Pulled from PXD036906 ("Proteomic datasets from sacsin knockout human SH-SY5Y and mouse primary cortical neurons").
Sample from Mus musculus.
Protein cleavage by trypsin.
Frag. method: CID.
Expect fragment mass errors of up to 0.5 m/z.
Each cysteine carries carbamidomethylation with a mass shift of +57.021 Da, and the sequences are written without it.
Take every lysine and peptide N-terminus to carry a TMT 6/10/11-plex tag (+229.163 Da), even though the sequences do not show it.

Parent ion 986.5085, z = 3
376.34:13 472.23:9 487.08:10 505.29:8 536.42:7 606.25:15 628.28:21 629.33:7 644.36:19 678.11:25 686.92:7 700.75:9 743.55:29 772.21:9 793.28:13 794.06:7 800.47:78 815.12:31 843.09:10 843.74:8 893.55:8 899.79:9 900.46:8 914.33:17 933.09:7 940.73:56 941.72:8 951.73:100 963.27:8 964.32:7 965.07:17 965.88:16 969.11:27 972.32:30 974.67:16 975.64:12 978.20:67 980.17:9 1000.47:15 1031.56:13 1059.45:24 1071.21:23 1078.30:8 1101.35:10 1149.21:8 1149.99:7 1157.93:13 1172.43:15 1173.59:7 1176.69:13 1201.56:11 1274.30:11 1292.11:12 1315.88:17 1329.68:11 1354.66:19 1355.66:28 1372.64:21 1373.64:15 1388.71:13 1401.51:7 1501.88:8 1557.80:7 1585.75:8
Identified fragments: 376.34 -> y1 | 505.29 -> y2 | 536.42 -> y8 2+ | 606.25 -> y3 | 644.36 -> b4 | 686.92 -> b11 2+ | 700.75 -> y11 2+ | 743.55 -> y4 | 772.21 -> b5 or y20 3+ | 793.28 -> y13 2+ | 800.47 -> y5 | 815.12 -> b14 2+ | 843.09 -> y14 2+ | 893.55 -> y15 2+ | 972.32 -> b7 | 1000.47 -> y7 | 1101.35 -> b8 | 1157.93 -> y20 2+ | 1172.43 -> b9 | 1173.59 -> b9 isotope | 1176.69 -> b21 2+ | 1292.11 -> b23 2+ | 1329.68 -> y10 | 1354.66 -> b11-H2O | 1355.66 -> b11-NH3 | 1372.64 -> b11 | 1373.64 -> b11 isotope | 1557.80 -> b13 | 1585.75 -> y13
Best match: VTVDQAEEATVGQAEEATVGHTEK [99%]
Calculated monoisotopic mass: 2956.5031 Da
Matched intensity: 44%
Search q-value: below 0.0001
Species: Mus musculus